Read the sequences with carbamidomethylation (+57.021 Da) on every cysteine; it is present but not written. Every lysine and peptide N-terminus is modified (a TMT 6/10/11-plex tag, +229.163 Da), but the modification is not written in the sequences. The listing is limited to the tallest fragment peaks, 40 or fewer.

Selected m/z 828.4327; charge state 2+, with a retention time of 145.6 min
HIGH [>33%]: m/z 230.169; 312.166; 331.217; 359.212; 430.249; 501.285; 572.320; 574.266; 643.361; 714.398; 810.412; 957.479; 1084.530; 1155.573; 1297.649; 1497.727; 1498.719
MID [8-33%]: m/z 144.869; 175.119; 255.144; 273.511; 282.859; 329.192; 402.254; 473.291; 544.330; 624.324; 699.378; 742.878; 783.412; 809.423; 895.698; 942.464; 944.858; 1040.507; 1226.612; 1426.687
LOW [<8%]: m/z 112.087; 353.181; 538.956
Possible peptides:
1) EAAAAADQPTATGPR, 0.99
Mods: only the fixed ones
Elemental formula: C66[13C]4H115N20[15N]O25
Calculated mass: 1654.8478 Da
Share of listed intensity explained: 80%
Bonds covered: 11 of 14
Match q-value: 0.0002
Species: Chlamydomonas reinhardtii
Precursor neutral mass: 1654.851 Da
Residues the ladder does not order: D7-Q8, P9-T10, G13-P14
Annotation: 175.12 y1+ | 329.19 y3+ | 699.38 y7+ | 942.46 y9+ | 1084.53 y11+ | 1297.65 y14+ | 359.21 b1+ | 430.25 b2+ | 501.29 b3+ | 572.32 b4+ | 643.36 b5+ | 714.40 b6+ | 957.48 b8+ | 1155.57 b10+ | 1226.61 b11+ | 255.14 y2-NH3+ | 312.17 y3-NH3+ | 809.42 y8-H2O+ | 810.41 y8-NH3+ | 331.22 a1+ | 402.25 a2+ | 473.29 a3+ | 544.33 a4+ | 112.09 immonium R-NH3 | 230.17 whole tag

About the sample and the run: Origin (species): Chlamydomonas reinhardtii. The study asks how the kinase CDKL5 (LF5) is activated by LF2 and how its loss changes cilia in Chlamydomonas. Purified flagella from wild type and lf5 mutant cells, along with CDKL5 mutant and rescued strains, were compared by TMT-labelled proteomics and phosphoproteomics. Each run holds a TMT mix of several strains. Recorded for this sample: method: TMT 6-plex, Q Exactive Plus. For digestion, trypsin was used. Ion dissociation was performed by HCD.